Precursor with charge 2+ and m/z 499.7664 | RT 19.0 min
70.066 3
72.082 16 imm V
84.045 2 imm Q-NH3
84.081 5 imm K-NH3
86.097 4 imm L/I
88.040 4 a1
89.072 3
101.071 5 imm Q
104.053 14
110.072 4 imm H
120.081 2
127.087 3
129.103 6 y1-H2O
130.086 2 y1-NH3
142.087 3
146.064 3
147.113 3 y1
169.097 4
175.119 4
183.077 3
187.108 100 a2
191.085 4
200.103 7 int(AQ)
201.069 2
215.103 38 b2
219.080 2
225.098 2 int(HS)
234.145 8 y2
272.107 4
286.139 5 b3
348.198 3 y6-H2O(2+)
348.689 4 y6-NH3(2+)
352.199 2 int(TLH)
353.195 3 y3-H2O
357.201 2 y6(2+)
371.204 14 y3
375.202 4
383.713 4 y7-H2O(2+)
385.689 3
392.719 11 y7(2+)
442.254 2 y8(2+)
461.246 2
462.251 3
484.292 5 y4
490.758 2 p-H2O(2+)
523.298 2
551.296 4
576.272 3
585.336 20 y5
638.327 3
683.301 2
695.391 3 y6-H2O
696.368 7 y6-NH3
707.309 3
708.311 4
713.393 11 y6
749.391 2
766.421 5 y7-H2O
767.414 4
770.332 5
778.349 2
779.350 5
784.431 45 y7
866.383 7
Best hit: DVAQTLHSK - 99%
Formula: C42H71N13O15
Theoretical neutral mass: 997.5193 Da
Precursor error: -1.0 ppm
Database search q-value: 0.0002
Observed mass: 997.518 Da

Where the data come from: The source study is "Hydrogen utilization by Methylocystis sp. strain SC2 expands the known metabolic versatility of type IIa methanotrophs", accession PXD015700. Sample organism: Methylocystis hydrogenophila. Sample conditions: strain: SC2; material: cells. Protein cleavage by trypsin. MS/MS acquired on Q Exactive.